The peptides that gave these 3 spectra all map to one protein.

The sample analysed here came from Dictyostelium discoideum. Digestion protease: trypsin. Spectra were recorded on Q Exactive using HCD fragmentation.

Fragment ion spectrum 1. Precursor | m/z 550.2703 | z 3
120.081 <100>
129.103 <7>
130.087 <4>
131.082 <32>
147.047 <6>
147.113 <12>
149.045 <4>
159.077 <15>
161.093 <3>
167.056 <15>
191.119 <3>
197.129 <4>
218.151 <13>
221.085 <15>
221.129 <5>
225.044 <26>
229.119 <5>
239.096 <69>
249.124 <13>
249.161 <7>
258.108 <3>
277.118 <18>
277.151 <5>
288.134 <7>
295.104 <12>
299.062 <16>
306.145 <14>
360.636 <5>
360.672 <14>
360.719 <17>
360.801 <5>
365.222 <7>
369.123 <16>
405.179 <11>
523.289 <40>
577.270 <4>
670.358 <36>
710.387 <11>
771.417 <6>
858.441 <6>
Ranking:
  SAFEQLDSTFGTFAK | secure
Fragment ions: 120.081 -> imm. F | 129.103 -> y1-H2O | 130.087 -> y1-NH3 | 131.082 -> a2 | 147.113 -> y1 | 159.077 -> b2 | 218.151 -> y2 | 221.129 -> int. TF-CO | 229.119 -> int. LD | 249.124 -> int. TF | 258.108 -> int. EQ | 277.118 -> int. FE | 288.134 -> b3-H2O | 306.145 -> b3 | 365.222 -> y3 | 405.179 -> int. FEQ | 523.289 -> y5 | 670.358 -> y6 | 858.441 -> y8

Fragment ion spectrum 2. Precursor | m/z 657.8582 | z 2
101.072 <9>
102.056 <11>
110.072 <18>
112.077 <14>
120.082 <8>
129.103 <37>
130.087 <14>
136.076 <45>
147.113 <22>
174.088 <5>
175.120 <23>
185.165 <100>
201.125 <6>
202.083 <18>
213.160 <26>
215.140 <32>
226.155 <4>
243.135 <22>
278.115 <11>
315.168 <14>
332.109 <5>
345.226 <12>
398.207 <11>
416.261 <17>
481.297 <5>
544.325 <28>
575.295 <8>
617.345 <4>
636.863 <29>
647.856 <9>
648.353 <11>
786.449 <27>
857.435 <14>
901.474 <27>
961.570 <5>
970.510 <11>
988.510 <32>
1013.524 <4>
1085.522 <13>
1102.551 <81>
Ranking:
  LVNSDEIQAAVR | secure
Fragment ions: 101.072 -> imm. Q | 102.056 -> imm. E | 174.088 -> int. NS-CO | 175.120 -> y1 | 185.165 -> a2 | 202.083 -> int. NS | 213.160 -> b2 | 215.140 -> int. EI-CO | 243.135 -> int. EI | 332.109 -> int. SDE | 345.226 -> y3 | 416.261 -> y4 | 544.325 -> y5 | 786.449 -> y7 | 901.474 -> y8 | 988.510 -> y9 | 1085.522 -> y10-NH3 | 1102.551 -> y10

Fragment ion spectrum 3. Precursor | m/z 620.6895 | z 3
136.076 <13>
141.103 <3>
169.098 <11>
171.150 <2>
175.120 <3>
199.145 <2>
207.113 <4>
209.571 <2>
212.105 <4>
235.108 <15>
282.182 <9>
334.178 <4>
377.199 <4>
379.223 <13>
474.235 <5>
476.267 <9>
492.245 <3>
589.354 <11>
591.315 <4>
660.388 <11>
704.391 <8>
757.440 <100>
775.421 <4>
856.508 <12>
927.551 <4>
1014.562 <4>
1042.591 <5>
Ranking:
  YAVVSALAASAVPALVMAR | secure
Fragment ions: 136.076 -> imm. Y | 141.103 -> int. PA-CO | 169.098 -> int. PA | 171.150 -> int. VV-CO | 175.120 -> y1 | 199.145 -> int. VV | 207.113 -> a2 | 235.108 -> b2 | 282.182 -> int. PAL | 334.178 -> b3 | 377.199 -> y3 | 379.223 -> y7^2+ | 476.267 -> y4 | 589.354 -> y5 | 591.315 -> b6 | 660.388 -> y6 | 704.391 -> b7 | 757.440 -> y7 | 856.508 -> y8 | 927.551 -> y9

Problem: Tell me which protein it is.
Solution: Large ribosomal subunit protein uL4 (rpl4, Q54Z69).

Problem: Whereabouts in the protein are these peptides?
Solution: YAVVSALAASAVPALVMAR (120-138), SAFEQLDSTFGTFAK (254-268), LVNSDEIQAAVR (291-302).

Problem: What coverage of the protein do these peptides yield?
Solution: 12% coverage, from 46 of 369 residues.